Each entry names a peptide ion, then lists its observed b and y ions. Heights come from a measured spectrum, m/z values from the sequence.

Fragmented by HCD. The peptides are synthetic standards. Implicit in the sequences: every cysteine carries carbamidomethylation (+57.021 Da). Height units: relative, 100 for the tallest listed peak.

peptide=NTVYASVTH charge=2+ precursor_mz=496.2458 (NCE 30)
(156.077 | 41) "y1"
(216.098 | 53) "b2"
(257.124 | 63) "y2"
(315.166 | 14) "b3"
(339.166 | 5) "y6^2"
(356.193 | 15) "y3"
(443.225 | 25) "y4"
(514.262 | 41) "y5"
(677.325 | 100) "y6"
(776.394 | 39) "y7"

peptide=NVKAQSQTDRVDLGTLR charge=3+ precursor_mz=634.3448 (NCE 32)
(175.119 | 13) "y1"
(214.119 | 15) "b2"
(288.203 | 4) "y2"
(342.214 | 2) "b3"
(413.251 | 7) "b4"
(446.272 | 2) "y4"
(465.280 | 13) "y8^2"
(522.793 | 1) "y9^2"
(541.309 | 2) "b5"
(559.356 | 18) "y5"
(564.791 | 2) "b10^2"
(573.317 | 2) "y10^2"
(614.326 | 2) "b11^2"
(628.341 | 10) "b6"
(637.347 | 5) "y11^2"
(671.839 | 4) "b12^2"
(674.383 | 3) "y6"
(680.863 | 18) "y12^2"
(744.892 | 32) "y13^2"
(756.400 | 1) "b7"
(773.452 | 4) "y7"
(780.410 | 100) "y14^2"
(807.416 | 3) "b15^2"
(844.458 | 78) "y15^2"

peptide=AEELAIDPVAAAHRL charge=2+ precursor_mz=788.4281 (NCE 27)
(201.087 | 21) "b2"
(288.203 | 4) "y2"
(330.130 | 38) "b3"
(417.751 | 6) "y8^2"
(425.262 | 10) "y3"
(443.214 | 25) "b4"
(475.264 | 2) "y9^2"
(496.299 | 7) "y4"
(514.251 | 45) "b5"
(531.806 | 4) "y10^2"
(567.336 | 19) "y5"
(623.867 | 8) "y12^2"
(627.335 | 11) "b6"
(638.373 | 11) "y6"
(688.388 | 6) "y13^2"
(722.881 | 8) "b14^2"
(737.442 | 3) "y7"
(742.362 | 8) "b7"
(834.494 | 100) "y8"
(949.521 | 66) "y9"
(1062.605 | 42) "y10"
(1080.557 | 2) "b11"
(1133.643 | 55) "y11"
(1246.727 | 13) "y12"
(1288.653 | 2) "b13"
(1375.769 | 2) "y13"

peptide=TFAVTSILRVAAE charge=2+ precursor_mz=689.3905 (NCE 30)
(148.060 | 18) "y1"
(219.098 | 19) "y2"
(249.123 | 76) "b2"
(290.135 | 3) "y3"
(320.160 | 100) "b3"
(389.203 | 2) "y4"
(419.229 | 14) "b4"
(495.293 | 10) "b9^2"
(520.277 | 5) "b5"
(544.827 | 3) "b10^2"
(545.304 | 19) "y5"
(607.309 | 1) "b6"
(658.388 | 32) "y6"
(771.472 | 16) "y7"
(858.504 | 42) "y8"
(959.552 | 96) "y9"
(989.578 | 7) "b9"
(1058.620 | 31) "y10"
(1088.646 | 5) "b10"
(1129.658 | 47) "y11"
(1159.683 | 10) "b11"
(1230.720 | 4) "b12"

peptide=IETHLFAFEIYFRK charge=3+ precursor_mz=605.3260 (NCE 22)
(147.113 | 1) "y1"
(243.134 | 27) "b2"
(303.214 | 1) "y2"
(307.176 | 6) "y4^2"
(344.182 | 5) "b3"
(363.719 | 16) "y5^2"
(428.240 | 5) "y6^2"
(450.282 | 11) "y3"
(480.253 | 2) "b8^2"
(481.241 | 3) "b4"
(501.774 | 8) "y7^2"
(544.774 | 15) "b9^2"
(594.325 | 6) "b5"
(601.316 | 6) "b10^2"
(610.827 | 13) "y9^2"
(613.346 | 36) "y4"
(667.369 | 14) "y10^2"
(726.430 | 18) "y5"
(735.898 | 20) "y11^2"
(741.393 | 2) "b6"
(786.422 | 100) "y12^2"
(812.430 | 11) "b7"
(834.433 | 7) "b13^2"
(850.943 | 25) "y13^2"
(855.472 | 8) "y6"
(959.499 | 6) "b8"
(1088.541 | 23) "b9"
(1201.625 | 5) "b10"

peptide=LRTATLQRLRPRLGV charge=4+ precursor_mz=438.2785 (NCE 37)
(118.086 | 27) "y1"
(175.108 | 20) "y2"
(186.124 | 6) "b3^2"
(221.642 | 6) "b4^2"
(270.192 | 39) "b2"
(272.166 | 6) "b5^2"
(371.240 | 39) "b3"
(403.263 | 6) "y10^3"
(403.923 | 27) "b10^3"
(405.769 | 22) "y7^2"
(436.274 | 8) "b11^3"
(442.277 | 100) "b4"
(444.293 | 6) "y4"
(460.625 | 14) "y12^3"
(470.788 | 18) "b8^2"
(488.307 | 22) "b12^3"
(494.307 | 69) "y13^3"
(527.330 | 16) "b9^2"
(541.346 | 76) "y5"
(543.325 | 82) "b5"
(546.341 | 57) "y14^3"
(547.849 | 6) "y9^2"
(605.381 | 10) "b10^2"
(653.907 | 10) "b11^2"
(654.915 | 10) "y11^2"
(656.409 | 16) "b6"
(740.957 | 6) "y13^2"